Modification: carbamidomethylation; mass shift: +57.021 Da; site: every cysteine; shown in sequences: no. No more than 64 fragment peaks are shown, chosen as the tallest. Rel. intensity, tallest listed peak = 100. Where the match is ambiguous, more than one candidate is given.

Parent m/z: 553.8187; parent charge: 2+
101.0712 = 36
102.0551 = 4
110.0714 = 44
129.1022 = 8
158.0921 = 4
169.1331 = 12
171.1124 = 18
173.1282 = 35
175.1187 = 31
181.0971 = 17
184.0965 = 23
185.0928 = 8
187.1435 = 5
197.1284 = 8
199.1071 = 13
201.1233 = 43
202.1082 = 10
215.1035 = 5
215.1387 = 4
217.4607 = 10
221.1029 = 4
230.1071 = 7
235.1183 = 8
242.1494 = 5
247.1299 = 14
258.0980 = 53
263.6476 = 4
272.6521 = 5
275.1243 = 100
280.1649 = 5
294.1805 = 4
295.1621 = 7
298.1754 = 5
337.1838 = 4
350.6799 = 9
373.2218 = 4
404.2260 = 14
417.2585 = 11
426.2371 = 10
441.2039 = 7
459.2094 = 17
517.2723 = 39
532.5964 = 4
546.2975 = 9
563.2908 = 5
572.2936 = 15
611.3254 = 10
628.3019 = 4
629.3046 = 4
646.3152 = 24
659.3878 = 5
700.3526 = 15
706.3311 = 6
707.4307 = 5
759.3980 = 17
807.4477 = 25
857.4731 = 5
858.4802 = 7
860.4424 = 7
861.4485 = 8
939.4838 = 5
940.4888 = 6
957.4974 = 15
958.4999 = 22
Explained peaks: {"175.1187": "y1", "611.3254": "y4", "807.4477": "y6", "404.2260": "y6^2", "201.1233": "b2", "158.0921": "y1-17", "173.1282": "a2", "110.0714": "H immonium"}
Assignment: TVVPVAK(+100.02)HR
Estimated probability: 0.98
Could also be: none
PTMs: succinylation on K7 | Molecular formula: C49H83N15O14 | Explained intensity: 23% | Cleavages seen: 4 of 8 | Species: Mus musculus | Residues whose order the peaks leave open: T1-V2, P4-V5, A6-H8

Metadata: The analysed material came from Mus musculus. The sample: strain: C57BL/6; material: brain tissue; treatment: sham (saline injection); time: 3 days after surgery; extract: succinyllysine-enriched peptides. Digest: trypsin. Instrument: Q Exactive HF (fragmentation by HCD).